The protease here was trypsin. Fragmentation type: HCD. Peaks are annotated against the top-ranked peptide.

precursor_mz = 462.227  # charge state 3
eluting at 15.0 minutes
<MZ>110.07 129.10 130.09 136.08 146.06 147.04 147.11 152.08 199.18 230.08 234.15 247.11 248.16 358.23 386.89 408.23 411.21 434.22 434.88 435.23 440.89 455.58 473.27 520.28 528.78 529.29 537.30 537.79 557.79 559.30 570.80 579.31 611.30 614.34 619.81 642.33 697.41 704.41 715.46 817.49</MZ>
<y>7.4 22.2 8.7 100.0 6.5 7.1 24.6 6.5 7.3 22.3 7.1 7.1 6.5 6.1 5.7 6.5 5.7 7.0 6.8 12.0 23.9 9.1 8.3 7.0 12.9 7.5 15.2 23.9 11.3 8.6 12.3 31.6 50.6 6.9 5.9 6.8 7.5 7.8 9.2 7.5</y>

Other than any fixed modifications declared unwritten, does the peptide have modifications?
Yes. Present: oxidation on M2.

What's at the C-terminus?
K (lysine).

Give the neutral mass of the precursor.
Neutral mass = 3 × (m/z − 1.00728) = 1383.659 Da.

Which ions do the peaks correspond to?
Imm-H 110.07; y1-H2O 129.10; y1-NH3 130.09; Imm-Y 136.08; y1 147.11; y2 248.16; precursor-CH4SO(3+) 440.89; y7(2+) 473.27; y8-H2O(2+) 528.78; y8(2+) 537.79; y9-CH4SO(2+) 579.31; y9(2+) 611.30

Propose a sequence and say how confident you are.
YM[Oxidation]EQLHRYTK
Posterior probability: 0.99
Other candidates: none close

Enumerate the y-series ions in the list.
y1, y2, y7, y8 and y9.

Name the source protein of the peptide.
Ubiquitin carboxyl-terminal hydrolase 46 (USP46, P62068), residues 260 to 269.

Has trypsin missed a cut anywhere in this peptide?
Uncut after R7; total 1.

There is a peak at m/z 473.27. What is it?
The signal at m/z 473.27 corresponds to y7(2+), namely the last 7 residues (QLHRYTK), charge 2+.